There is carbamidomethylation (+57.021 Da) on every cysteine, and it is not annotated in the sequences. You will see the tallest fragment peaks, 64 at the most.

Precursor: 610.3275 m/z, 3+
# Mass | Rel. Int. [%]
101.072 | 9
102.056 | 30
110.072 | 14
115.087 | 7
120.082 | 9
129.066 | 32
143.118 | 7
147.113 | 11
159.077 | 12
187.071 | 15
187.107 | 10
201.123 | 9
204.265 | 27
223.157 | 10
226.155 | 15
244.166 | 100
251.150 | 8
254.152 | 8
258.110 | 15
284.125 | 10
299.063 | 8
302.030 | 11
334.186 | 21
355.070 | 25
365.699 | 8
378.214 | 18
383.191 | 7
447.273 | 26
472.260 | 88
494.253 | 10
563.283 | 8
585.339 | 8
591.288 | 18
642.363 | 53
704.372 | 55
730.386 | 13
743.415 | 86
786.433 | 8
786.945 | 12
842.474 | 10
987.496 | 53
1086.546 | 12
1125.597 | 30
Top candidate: AGEPVHIPADVTGLPMPK (confident)
Modified residues: none; Formula: C82H133N21O24S; Calculated mass: 1827.9553 Da; Precursor error: +2.9 ppm; Organism: Homo sapiens; Measured neutral mass: 1827.961 Da; Order taken from the database: A1-G2, P4-H6, P8-D10, P15-M16
Explained peaks:
y1: 147.113
y2: 244.166
y4: 472.260
y5: 585.339
y6: 642.363
y7: 743.415
y8: 842.474
y11: 1125.597
y15++: 786.433
b2: 129.066
b3: 258.110
b6: 591.288
b7: 704.372
b10: 987.496
b10++: 494.253
b11: 1086.546
y2-H2O: 226.155
a2: 101.072
TG internal: 159.077
GE internal: 187.071
VT internal: 201.123
HI-CO internal: 223.157
HI internal: 251.150
GEP internal: 284.125
PVH internal: 334.186
GEPV internal: 383.191
PVHI internal: 447.273
E immonium: 102.056
H immonium: 110.072

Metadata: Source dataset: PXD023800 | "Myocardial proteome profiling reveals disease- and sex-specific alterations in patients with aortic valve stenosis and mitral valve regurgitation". Sample: Homo sapiens. The sample: run type: pooled QC; method: Q Exactive HF-X, label-free data-dependent acquisition, unfractionated. Peptides were produced with trypsin as the protease. Fragmentation used: HCD.